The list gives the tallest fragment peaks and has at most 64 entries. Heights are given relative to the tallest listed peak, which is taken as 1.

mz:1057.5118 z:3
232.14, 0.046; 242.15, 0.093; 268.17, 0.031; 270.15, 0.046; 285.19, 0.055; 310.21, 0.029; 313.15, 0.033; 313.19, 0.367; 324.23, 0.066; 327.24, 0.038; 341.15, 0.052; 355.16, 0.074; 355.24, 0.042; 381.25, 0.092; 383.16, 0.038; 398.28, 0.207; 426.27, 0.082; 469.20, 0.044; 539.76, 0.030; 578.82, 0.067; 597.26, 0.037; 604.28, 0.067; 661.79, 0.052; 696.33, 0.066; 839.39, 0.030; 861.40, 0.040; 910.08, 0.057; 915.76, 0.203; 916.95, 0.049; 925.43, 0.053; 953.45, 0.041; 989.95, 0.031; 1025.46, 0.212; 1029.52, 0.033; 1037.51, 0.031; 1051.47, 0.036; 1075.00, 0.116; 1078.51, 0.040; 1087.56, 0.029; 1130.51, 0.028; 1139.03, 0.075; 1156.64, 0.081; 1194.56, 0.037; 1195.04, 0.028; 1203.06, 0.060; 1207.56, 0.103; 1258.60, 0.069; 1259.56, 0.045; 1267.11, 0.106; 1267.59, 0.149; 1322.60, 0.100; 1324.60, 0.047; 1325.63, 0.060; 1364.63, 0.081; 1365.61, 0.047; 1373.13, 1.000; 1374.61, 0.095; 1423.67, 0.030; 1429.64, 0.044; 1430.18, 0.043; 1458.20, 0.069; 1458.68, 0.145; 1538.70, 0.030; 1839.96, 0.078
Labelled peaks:
* 232.14 = y2 +GR
* 1078.51 = y9
* 539.76 = y9++
* 1207.56 = y10 +E
* 604.28 = y10++
* 1322.60 = y11 +D
* 661.79 = y11++
* 925.43 = y16++
* 989.95 = y17++ +E
* 1025.46 = y18++ +A
* 1075.00 = y19++ +V
* 1139.03 = y20++ +Q
* 1203.06 = y21++ +Q
* 1267.11 = y22++ +Q
* 1324.60 = y23++ +D
* 1373.13 = y24++ +P
* 1458.20 = y26++ +GL
* 313.19 = b4
* 426.27 = b5 +L
* 1130.51 = y20-NH3++
* 1194.56 = y21-NH3++
* 1258.60 = y22-NH3++
* 1364.63 = y24-NH3++
* 285.19 = a4
* 398.28 = a5
* 242.15 = internal ALG
* 268.17 = internal GLP
* 341.15 = internal PDQ
* 355.24 = internal ALGL
* 381.25 = internal LGLP
* 469.20 = internal PDQQ
* 597.26 = internal PDQQQ
* 696.33 = internal PDQQQV
Top hit: AALGLPDQQQVAEEGIIDDEPMREGFEGR
Estimated confidence: secure
Mods: none
Monoisotopic mass: 3169.4986 Da
Precursor mass error: +4.7 ppm
Intensity explained: 66%
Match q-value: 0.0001

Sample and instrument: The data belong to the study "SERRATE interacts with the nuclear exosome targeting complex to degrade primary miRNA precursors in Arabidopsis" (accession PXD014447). Taxonomy: Arabidopsis thaliana. Digest: trypsin. Instrument for these spectra: Q Exactive.